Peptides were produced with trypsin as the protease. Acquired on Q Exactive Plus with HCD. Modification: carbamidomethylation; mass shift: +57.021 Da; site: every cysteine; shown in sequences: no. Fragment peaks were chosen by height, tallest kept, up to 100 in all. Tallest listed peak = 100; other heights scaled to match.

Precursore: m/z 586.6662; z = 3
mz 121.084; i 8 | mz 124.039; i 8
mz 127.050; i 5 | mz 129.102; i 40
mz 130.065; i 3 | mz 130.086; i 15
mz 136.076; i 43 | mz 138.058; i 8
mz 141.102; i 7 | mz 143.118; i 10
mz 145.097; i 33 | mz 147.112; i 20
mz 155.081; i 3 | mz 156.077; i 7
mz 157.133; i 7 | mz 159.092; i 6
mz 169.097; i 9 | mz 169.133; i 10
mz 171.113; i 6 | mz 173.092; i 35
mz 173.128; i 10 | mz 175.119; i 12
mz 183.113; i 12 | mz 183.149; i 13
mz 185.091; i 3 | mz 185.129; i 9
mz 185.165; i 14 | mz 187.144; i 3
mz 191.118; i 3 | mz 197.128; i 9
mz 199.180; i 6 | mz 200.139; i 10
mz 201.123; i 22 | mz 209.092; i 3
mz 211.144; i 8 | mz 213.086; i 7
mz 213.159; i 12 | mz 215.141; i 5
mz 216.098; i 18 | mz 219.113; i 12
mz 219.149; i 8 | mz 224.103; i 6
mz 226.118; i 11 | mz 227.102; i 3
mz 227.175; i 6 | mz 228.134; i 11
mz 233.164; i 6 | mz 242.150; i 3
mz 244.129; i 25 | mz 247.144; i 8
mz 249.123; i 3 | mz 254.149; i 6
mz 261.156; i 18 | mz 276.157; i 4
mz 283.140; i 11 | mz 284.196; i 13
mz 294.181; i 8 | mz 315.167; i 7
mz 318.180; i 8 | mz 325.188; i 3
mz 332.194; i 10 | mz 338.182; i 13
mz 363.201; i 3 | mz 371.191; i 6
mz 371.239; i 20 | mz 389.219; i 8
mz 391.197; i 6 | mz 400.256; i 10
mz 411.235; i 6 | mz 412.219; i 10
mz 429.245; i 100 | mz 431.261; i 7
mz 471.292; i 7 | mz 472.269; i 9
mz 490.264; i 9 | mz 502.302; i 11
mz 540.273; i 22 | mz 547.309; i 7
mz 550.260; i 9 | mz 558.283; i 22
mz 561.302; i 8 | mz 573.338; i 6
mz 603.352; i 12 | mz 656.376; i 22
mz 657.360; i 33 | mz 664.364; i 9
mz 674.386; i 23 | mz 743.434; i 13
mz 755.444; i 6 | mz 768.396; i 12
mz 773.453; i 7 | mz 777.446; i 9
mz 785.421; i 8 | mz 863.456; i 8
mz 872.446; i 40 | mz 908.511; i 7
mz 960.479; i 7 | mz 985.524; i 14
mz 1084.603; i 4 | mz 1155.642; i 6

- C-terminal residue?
  Lysine (K)

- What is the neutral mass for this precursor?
  1756.977 Da, found by subtracting 1.00728 from the m/z and multiplying the difference by 3.

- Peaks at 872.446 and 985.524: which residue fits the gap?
  The gap comes to 113.078. The residue that fits is leucine or isoleucine (L/I), residue mass 113.084.

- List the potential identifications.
  TAAFVLAVLSQVEPANK - high

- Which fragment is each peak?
  129.102 → y1-H2O
130.086 → y1-NH3
141.102 → internal-PA-CO
143.118 → internal-AV-CO
145.097 → a2
147.112 → y1
155.081 → b2-H2O
157.133 → internal-LA-CO
169.097 → internal-PA
171.113 → internal-AV
173.092 → b2
173.128 → internal-LS-CO
183.113 → internal-LS-H2O
185.129 → internal-LA
185.165 → internal-VL-CO
191.118 → internal-AF-CO
200.139 → internal-QV-CO
201.123 → internal-LS
209.092 → internal-EP-H2O
213.159 → internal-VL
216.098 → internal-SQ
219.113 → internal-AF
219.149 → internal-FV-CO
226.118 → b3-H2O
227.102 → internal-EP
228.134 → internal-QV
244.129 → b3
247.144 → internal-FV
261.156 → y2
283.140 → internal-PAN
284.196 → internal-VLA
315.167 → y3-NH3
318.180 → internal-AFV
332.194 → y3
363.201 → a4
389.219 → internal-AAFV
391.197 → b4
411.235 → y4-H2O
412.219 → y4-NH3
429.245 → y4
490.264 → b5
540.273 → y5-H2O
558.283 → y5
603.352 → b6
656.376 → b7-H2O
657.360 → y6
674.386 → b7
755.444 → b8-H2O
768.396 → y7-NH3
773.453 → b8
785.421 → y7
872.446 → y8
985.524 → y9
1084.603 → y10
1155.642 → y11

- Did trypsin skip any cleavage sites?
  No.

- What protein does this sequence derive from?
  RNA helicase (Ddx19b, Q8BZY3), residues 160 to 176.

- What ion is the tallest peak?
  The annotation at m/z 429.245 is y4, which stands for the last 4 residues (PANK), charge 1+.

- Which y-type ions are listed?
  y1, y2, y3, y4, y5, y6, y7, y8, y9, y10 and y11.